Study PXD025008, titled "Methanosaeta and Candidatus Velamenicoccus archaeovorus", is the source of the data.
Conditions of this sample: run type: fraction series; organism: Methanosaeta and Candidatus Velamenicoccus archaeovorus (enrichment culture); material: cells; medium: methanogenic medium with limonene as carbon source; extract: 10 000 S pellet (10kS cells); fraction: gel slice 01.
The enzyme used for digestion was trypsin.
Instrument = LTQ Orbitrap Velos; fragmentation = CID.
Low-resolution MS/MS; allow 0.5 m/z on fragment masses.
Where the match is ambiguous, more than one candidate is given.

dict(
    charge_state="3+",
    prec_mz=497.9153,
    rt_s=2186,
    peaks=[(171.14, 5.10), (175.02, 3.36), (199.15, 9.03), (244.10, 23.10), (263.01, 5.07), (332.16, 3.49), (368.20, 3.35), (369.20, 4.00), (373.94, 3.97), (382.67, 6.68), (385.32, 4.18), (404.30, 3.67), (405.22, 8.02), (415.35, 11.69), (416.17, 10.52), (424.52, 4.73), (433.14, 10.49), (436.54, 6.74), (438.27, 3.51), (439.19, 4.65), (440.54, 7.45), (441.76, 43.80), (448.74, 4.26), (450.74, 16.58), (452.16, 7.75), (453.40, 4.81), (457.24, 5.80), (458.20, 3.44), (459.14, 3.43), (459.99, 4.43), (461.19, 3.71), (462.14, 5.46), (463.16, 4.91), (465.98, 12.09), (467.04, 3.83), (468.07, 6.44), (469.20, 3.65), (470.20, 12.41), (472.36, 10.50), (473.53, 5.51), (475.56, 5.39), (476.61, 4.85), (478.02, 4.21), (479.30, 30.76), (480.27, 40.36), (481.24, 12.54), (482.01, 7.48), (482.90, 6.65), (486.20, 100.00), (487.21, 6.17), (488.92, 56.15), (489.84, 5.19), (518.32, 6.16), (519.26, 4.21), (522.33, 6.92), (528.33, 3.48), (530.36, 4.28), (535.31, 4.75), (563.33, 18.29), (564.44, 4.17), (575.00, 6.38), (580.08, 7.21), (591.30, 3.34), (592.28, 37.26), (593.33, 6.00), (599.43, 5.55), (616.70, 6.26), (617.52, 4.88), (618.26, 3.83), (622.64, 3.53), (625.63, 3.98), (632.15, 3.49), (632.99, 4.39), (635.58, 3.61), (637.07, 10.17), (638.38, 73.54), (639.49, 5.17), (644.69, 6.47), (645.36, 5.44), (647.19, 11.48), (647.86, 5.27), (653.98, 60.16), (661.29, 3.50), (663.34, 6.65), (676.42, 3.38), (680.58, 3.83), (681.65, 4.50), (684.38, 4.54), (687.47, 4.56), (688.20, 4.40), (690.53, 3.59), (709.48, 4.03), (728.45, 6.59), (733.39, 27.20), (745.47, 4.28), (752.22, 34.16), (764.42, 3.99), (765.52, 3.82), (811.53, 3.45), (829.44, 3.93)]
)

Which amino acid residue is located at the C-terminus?
Lysine (K).

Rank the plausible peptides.
VVSEIAETAGMEQK (prob. 0.98)

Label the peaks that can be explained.
b(2) (199.15); y(3) (404.30); b(8)^2 or b(4) (415.35); b(9)-H2O^2 (441.76); b(9)^2 (450.74); b(10)-H2O^2 (470.20); b(10)^2 (479.30); b(5) (528.33); y(4) (535.31); y(5) (592.28); y(5)+i (593.33); b(6) (599.43); y(12)^2 (647.19); y(6) (663.34); b(7) (728.45); y(7) (764.42); b(8) (829.44)

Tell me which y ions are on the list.
y3, y4, y5, y6, y7 and y12.

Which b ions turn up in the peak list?
b2, b5, b6, b7, b8, b9 and b10.

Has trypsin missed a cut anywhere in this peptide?
None present.